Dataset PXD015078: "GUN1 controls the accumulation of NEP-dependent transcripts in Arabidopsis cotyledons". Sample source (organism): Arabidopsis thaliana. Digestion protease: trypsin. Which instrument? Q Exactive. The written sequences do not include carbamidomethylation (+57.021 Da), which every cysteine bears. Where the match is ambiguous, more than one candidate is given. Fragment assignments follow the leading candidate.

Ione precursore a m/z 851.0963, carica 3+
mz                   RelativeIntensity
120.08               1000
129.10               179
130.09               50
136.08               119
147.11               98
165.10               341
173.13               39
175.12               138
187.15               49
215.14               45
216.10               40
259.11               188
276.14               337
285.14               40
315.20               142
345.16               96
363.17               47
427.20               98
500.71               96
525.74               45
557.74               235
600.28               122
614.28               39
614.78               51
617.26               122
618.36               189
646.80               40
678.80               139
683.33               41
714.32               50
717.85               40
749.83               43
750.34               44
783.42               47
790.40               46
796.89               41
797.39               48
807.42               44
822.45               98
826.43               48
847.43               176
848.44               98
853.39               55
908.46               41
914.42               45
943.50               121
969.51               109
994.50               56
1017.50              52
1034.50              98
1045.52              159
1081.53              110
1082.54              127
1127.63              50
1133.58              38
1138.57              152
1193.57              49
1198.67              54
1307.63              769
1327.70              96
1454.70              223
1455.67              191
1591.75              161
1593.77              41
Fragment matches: y1 +R 175.12, y5 618.36, y7 +GD 790.40, y9 +FG 994.50, y10 +S 1081.53, y12 +PE 1307.63, y13 +F 1454.70, y14 +H 1591.75, y19^2+ 1045.52, y21^2+ +SV 1138.57, b2 +FQ 276.14, b3 +S 363.17, b8 847.43, b2-NH3 259.11, b3-H2O 345.16, b9-NH3 943.50, int IT-CO 187.15, int IT 215.14, int QS 216.10, int HF 285.14, imm F 120.08, y10 iso1 1082.54
Proposed peptide: FQSVGNITLHFPESFGGDTTQIR
Certainty: 99%
Modifications: none
Chemical formula: C114H171N31O36
Monoisotopic mass: 2550.2503 Da
Matched intensity: 55%
Measured neutral mass: 2550.267 Da
Stretches of unproven order: F1-Q2, G5-T8, P12-E13, F15-G16, G17-D18, T19-I22